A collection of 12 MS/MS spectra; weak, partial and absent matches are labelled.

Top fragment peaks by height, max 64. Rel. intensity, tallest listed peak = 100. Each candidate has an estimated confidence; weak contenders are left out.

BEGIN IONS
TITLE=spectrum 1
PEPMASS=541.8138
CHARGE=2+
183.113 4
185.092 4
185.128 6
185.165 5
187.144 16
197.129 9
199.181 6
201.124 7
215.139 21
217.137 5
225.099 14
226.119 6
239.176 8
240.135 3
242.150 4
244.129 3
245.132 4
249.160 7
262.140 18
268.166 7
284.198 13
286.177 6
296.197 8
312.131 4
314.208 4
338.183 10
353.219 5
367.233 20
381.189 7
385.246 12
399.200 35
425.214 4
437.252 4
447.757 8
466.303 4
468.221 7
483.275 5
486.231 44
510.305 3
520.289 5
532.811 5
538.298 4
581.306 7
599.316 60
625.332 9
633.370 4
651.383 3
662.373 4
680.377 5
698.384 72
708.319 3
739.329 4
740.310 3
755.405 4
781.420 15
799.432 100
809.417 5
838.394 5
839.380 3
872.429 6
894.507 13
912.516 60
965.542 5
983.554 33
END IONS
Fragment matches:
y2+ +S(+27.99)K: 262.140
y3+ +H: 399.200
y4+ +S: 486.231
y5+ +L: 599.316
y6+ +V: 698.384
y7+ +T: 799.432
y8+ +L: 912.516
y9+ +A: 983.554
b3+ +VAL: 284.198
b4+ +T: 385.246
y2-H2O+: 244.129
y3-H2O+: 381.189
y4-H2O+: 468.221
y5-H2O+: 581.306
y6-H2O+: 680.377
y7-H2O+: 781.420
y8-H2O+: 894.507
y8-H2O++: 447.757
y9-H2O+: 965.542
y9-H2O++: 483.275
b4-H2O+: 367.233
b5-H2O+: 466.303
precursor-H2O++: 532.811
internal-TV-H2O: 183.113
internal-AL: 185.128
internal-LT-CO: 187.144
internal-LT-H2O: 197.129
internal-TV: 201.124
internal-LT: 215.139
internal-SH: 225.099
internal-ALT-H2O: 268.166
internal-ALT: 286.177
internal-LTV-H2O: 296.197
internal-LTV: 314.208
internal-LSH: 338.183
internal-VLSH: 437.252
ID: VALTVLSHS(+27.99)K 90%
Calculated monoisotopic mass: 1081.6132 Da | Measured neutral mass: 1081.613 Da

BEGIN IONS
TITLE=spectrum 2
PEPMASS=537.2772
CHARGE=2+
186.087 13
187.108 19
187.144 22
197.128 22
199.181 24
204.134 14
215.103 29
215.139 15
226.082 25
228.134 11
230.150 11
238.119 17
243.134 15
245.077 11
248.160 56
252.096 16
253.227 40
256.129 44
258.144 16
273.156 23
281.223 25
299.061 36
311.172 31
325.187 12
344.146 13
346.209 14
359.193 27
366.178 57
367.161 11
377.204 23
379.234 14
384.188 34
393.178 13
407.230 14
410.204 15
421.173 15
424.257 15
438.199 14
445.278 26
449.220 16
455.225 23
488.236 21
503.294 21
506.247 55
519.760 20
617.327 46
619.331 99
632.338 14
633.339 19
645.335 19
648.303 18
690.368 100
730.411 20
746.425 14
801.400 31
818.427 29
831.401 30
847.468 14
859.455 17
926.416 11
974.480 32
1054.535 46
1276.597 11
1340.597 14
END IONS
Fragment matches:
y2+ +TK: 248.160
y3+ +E: 377.204
y4+ +E: 506.247
y5+ +L: 619.331
y6+ +A: 690.368
y7+ +Q: 818.427
b2+ +(+27.99)-LN: 256.129
b3+ +Q: 384.188
b4+ +A: 455.225
y2-H2O+: 230.150
y3-H2O+: 359.193
y4-H2O+: 488.236
y7-NH3+: 801.400
b2-H2O+: 238.119
b3-H2O+: 366.178
b3-NH3+: 367.161
b4-NH3+: 438.199
a2+: 228.134
internal-LE-CO: 215.139
internal-LE: 243.134
ID: (+27.99)-LNQALEETK 80%; else none of these 20%
Measured neutral mass: 1072.540 Da

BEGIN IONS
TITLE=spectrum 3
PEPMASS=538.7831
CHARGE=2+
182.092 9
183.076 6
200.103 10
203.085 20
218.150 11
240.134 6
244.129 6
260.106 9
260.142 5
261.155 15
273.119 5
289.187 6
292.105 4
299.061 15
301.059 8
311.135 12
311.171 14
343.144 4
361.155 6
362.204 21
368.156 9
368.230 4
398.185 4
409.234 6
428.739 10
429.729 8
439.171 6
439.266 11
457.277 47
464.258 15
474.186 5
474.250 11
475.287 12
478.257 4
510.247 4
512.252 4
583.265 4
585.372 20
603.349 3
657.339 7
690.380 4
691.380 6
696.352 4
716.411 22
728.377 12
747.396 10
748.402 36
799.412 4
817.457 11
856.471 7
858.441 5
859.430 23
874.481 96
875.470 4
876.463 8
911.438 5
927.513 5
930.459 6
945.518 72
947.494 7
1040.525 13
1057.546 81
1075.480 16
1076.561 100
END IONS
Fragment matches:
y2+ +AK: 218.150
y3+ +A: 289.187
y5+ +PA: 457.277
y6+ +K: 585.372
y7+ +M: 716.411
y8+ +T: 817.457
y8++: 409.234
y9+ +G: 874.481
y10+ +A: 945.518
b2+ +MA: 203.085
b3+ +G: 260.106
b4+ +T: 361.155
b10+: 930.459
y9-H2O+: 856.471
y9-H2O++: 428.739
y10-H2O+: 927.513
y10-H2O++: 464.258
b4-H2O+: 343.144
b5-H2O+: 474.186
precursor+: 1076.561
internal-PAA: 240.134
internal-MK: 260.142
internal-PAAA: 311.171
internal-KPAA: 368.230
ID: MAGTMKPAAAK 99%
Calculated monoisotopic mass: 1075.5518 Da | Measured neutral mass: 1075.552 Da

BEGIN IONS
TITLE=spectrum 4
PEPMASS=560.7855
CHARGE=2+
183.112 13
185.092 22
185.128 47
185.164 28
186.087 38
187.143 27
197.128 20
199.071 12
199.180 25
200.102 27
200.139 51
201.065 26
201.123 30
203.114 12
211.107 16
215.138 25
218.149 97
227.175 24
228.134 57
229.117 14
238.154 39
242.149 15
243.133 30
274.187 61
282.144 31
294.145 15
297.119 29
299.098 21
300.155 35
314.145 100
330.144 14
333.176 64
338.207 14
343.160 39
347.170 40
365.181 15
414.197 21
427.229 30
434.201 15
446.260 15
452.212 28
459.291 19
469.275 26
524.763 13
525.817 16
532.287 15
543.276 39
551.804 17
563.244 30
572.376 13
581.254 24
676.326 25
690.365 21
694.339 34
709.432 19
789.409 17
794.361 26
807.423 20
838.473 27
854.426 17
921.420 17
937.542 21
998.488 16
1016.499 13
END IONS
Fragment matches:
y2+ +W(+31.99)K: 365.181
y3+ +S: 452.212
y4+ +E: 581.254
y5+ +L: 694.339
y6+ +L: 807.423
b2+ +NA: 186.087
b3+ +Q: 314.145
b4+ +L: 427.229
y2-H2O+: 347.170
y3-H2O+: 434.201
y4-H2O+: 563.244
y5-H2O+: 676.326
y6-H2O+: 789.409
b3-NH3+: 297.119
ID: NAQLLESW(+31.99)K 80%; else none of these 20%
Measured neutral mass: 1119.556 Da

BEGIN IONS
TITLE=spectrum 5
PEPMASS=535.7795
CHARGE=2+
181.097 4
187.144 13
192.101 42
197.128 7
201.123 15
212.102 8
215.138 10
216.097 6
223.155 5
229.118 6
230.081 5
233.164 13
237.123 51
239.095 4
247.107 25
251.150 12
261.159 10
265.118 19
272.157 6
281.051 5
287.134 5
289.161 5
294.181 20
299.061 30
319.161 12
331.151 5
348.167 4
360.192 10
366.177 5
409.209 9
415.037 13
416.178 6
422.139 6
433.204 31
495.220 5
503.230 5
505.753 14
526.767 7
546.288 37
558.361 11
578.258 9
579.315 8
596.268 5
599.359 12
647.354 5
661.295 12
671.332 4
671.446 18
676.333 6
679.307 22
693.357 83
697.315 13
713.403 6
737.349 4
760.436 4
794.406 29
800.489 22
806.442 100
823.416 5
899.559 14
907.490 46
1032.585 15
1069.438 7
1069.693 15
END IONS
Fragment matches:
y3+ +GS(+27.99)K: 319.161
y4+ +N: 433.204
y5+ +I: 546.288
y6+ +F: 693.357
y7+ +L: 806.442
y8+ +T: 907.490
b2+ +YT: 265.118
y4-NH3+: 416.178
y6-NH3+: 676.333
b2-H2O+: 247.107
b3-H2O+: 360.192
a2+: 237.123
internal-TL-CO: 187.144
internal-TL-H2O: 197.128
internal-TL: 215.138
internal-LF-CO: 233.164
internal-LF: 261.159
ID: YTLFINGS(+27.99)K 90%
Calculated monoisotopic mass: 1069.5444 Da | Measured neutral mass: 1069.544 Da

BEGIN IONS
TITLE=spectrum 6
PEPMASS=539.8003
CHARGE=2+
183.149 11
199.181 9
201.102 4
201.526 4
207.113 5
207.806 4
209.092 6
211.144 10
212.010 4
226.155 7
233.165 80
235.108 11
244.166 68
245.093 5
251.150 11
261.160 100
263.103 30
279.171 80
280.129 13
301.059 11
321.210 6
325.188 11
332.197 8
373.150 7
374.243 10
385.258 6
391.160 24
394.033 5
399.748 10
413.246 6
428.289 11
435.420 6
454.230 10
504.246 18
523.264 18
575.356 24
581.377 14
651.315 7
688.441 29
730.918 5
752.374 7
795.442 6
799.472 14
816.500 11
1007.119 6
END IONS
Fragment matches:
y2+ +PK: 244.166
y4+ +AL: 428.289
y5+ +F: 575.356
y6+ +L: 688.441
y7+ +Q: 816.500
b2+ +(+27.99)-AY: 263.103
b3+ +Q: 391.160
b4+ +L: 504.246
b5+ +F: 651.315
y2-H2O+: 226.155
y7-NH3+: 799.472
b2-H2O+: 245.093
b3-H2O+: 373.150
a2+: 235.108
internal-LFA: 332.197
ID: (+27.99)-AYQLFALPK 85%; else none of these 15%
Calculated monoisotopic mass: 1077.5859 Da | Measured neutral mass: 1077.586 Da

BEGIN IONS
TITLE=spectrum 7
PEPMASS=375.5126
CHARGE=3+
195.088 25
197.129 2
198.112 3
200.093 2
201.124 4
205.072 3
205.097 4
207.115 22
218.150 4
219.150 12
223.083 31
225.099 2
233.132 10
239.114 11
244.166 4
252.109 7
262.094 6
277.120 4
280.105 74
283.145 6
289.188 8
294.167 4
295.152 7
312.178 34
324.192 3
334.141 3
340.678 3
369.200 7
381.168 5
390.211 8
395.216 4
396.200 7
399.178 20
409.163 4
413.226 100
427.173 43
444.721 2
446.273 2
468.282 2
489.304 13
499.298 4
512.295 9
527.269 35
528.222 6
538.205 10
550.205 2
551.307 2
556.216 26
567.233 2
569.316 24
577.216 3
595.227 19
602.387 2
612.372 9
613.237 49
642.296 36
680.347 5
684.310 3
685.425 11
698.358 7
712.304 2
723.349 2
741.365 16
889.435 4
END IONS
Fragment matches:
y2+ +HR: 312.178
y3+ +T: 413.226
y3++: 207.115
y4+ +V: 512.295
y5+ +G: 569.316
y6+ +E: 698.358
b2+ +(+27.99)-GH: 223.083
b3+ +G: 280.105
b4+ +F: 427.173
b5+ +E: 556.216
b6+ +G: 613.237
b7+ +V: 712.304
y2-H2O+: 294.167
y2-NH3+: 295.152
y3-H2O+: 395.216
y3-NH3+: 396.200
y3-H2O++: 198.112
y5-H2O+: 551.307
y6-H2O+: 680.347
y6-H2O++: 340.678
b2-H2O+: 205.072
b3-H2O+: 262.094
b4-H2O+: 409.163
b5-H2O+: 538.205
b6-H2O+: 595.227
a2+: 195.088
a3+: 252.109
a4+: 399.178
a5+: 528.222
a7+: 684.310
internal-VT: 201.124
internal-GF: 205.097
internal-TH: 239.114
internal-FE: 277.120
internal-GFE: 334.141
ID: (+27.99)-GHGFEGVTHR 90%
Calculated monoisotopic mass: 1123.5159 Da | Measured neutral mass: 1123.516 Da

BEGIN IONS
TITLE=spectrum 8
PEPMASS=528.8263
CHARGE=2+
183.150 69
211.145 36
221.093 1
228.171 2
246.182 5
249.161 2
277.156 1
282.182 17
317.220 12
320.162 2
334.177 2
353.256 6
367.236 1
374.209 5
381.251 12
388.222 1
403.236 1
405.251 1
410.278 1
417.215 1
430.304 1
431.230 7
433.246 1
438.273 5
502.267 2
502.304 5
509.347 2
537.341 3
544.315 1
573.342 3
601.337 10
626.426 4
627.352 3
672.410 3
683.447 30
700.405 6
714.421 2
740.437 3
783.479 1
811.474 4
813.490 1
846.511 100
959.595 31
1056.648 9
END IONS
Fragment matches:
y2+ +VK: 246.182
y3+ +A: 317.220
y4+ +I: 430.304
y6+ +VP: 626.426
y7+ +G: 683.447
y8+ +Y: 846.511
y9+ +L: 959.595
b2+ +PL: 211.145
b3+ +Y: 374.209
b4+ +G: 431.230
b6+ +VP: 627.352
b7+ +I: 740.437
b8+ +A: 811.474
y2-H2O+: 228.171
a2+: 183.150
a4+: 403.236
a8+: 783.479
precursor+: 1056.648
internal-YG: 221.093
internal-LY-CO: 249.161
internal-LY: 277.156
internal-PIA: 282.182
internal-YGV: 320.162
internal-LYG: 334.177
internal-GVPI: 367.236
internal-VPIA: 381.251
internal-YGVP: 417.215
internal-LYGV: 433.246
ID: PLYGVPIAVK 99%
Calculated monoisotopic mass: 1055.6379 Da | Measured neutral mass: 1055.638 Da

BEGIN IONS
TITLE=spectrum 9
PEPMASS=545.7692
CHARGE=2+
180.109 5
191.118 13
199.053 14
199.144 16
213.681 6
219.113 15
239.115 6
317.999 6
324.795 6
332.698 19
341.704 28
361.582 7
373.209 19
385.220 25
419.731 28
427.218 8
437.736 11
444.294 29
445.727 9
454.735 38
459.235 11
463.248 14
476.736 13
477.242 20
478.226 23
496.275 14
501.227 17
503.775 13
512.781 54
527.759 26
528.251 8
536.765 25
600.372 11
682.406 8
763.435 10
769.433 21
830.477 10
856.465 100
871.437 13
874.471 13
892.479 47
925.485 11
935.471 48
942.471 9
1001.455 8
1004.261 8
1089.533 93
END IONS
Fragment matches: no assignments
ID: no peptide assigned
Measured neutral mass: 1089.524 Da

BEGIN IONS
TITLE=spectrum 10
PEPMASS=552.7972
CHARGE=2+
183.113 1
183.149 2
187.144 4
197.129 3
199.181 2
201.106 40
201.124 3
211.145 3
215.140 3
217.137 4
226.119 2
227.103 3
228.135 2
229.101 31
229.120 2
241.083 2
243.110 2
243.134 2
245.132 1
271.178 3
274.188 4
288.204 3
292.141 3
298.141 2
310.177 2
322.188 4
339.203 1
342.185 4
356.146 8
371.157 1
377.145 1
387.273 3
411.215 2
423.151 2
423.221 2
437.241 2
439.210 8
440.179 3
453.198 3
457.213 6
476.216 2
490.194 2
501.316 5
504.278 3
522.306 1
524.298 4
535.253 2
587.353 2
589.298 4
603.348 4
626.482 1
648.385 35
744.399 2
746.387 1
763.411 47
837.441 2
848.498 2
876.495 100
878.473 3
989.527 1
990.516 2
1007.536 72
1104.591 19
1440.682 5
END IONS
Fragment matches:
y2+ +IR: 288.204
y3+ +V: 387.273
y4+ +N: 501.316
y5+ +F: 648.385
y6+ +D: 763.411
y7+ +L: 876.495
y8+ +M: 1007.536
b2+ +PM: 229.101
b3+ +L: 342.185
b4+ +D: 457.213
y2-NH3+: 271.178
y6-NH3+: 746.387
y8-H2O+: 989.527
y8-NH3+: 990.516
a2+: 201.106
precursor+: 1104.591
internal-LD-CO: 201.124
internal-ML-CO: 217.137
internal-LD: 229.120
internal-ML: 245.132
internal-DFN: 377.145
internal-DFNV: 476.216
ID: PMLDFNVIR 99%
Calculated monoisotopic mass: 1103.5798 Da | Measured neutral mass: 1103.580 Da

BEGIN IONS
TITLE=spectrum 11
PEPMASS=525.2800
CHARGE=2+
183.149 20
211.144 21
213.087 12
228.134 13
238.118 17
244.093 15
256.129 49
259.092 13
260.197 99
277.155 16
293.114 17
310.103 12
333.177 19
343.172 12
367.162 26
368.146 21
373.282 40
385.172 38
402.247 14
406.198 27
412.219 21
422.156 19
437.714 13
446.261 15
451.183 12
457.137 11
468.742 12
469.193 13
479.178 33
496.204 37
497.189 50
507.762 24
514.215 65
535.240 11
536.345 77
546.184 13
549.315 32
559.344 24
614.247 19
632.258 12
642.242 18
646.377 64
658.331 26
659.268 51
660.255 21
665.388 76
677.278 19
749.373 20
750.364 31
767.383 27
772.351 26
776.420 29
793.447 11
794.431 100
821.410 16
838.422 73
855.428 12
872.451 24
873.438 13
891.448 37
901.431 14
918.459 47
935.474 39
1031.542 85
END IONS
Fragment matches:
y2+ +IK: 260.197
y3+ +L: 373.282
y4+ +Y: 536.345
y5+ +E: 665.388
y6+ +E: 794.431
b2+ +(+27.99)-LN: 256.129
b3+ +E: 385.172
b4+ +E: 514.215
b5+ +Y: 677.278
y6-H2O+: 776.420
y7-NH3+: 891.448
b2-H2O+: 238.118
b3-H2O+: 367.162
b3-NH3+: 368.146
b4-H2O+: 496.204
b4-NH3+: 497.189
b5-H2O+: 659.268
b5-NH3+: 660.255
b6-H2O+: 772.351
a2+: 228.134
internal-NE: 244.093
internal-EE: 259.092
internal-YL: 277.155
internal-EY: 293.114
internal-EYL: 406.198
internal-EEY: 422.156
internal-EEYL: 535.240
ID: (+27.99)-LNEEYLIK 80%; else none of these 20%
Measured neutral mass: 1048.545 Da

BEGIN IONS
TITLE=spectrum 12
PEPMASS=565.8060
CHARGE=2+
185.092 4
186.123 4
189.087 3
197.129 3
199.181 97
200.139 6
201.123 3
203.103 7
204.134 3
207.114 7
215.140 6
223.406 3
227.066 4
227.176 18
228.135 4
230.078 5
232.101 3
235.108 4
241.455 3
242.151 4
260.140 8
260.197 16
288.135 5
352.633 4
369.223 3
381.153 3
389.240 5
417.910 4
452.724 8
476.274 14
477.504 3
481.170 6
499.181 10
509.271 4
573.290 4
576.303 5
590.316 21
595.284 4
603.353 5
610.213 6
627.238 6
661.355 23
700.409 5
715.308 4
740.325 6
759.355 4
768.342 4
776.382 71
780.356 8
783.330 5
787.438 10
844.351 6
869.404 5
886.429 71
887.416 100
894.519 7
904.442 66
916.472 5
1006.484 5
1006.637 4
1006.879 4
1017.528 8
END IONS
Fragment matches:
y2+ +LK: 260.197
y3+ +E: 389.240
y4+ +S: 476.274
y5+ +N: 590.316
y6+ +A: 661.355
y7+ +N(+0.98): 776.382
y8+ +Q: 904.442
y8++: 452.724
y9+ +I: 1017.528
y9++: 509.271
b2+ +LI: 227.176
y5-NH3+: 573.290
y7-NH3+: 759.355
y8-H2O+: 886.429
y8-NH3+: 887.416
a2+: 199.181
internal-IQ: 242.151
ID: LIQN(+0.98)ANSELK 99%
Calculated monoisotopic mass: 1129.5979 Da | Measured neutral mass: 1129.597 Da

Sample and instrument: The origin of the sample is Saccharomyces cerevisiae. The study asks whether structural motifs in yeast nucleoporins drive co-translational assembly of nuclear pore subcomplexes. Quantitative mass spectrometry of StrepII-tagged Nsp1 pull-downs compared complex composition between Nup57 wild-type and Nup57 mutant strains (alpha-beta domain deletion and CCS1 chimeras with Nup82). Recorded for this sample: material: affinity pull-down eluate. The protease used was trypsin. Spectra from Orbitrap Fusion Lumos. Fragments with a clear isotope pattern were recalculated as singly charged ions.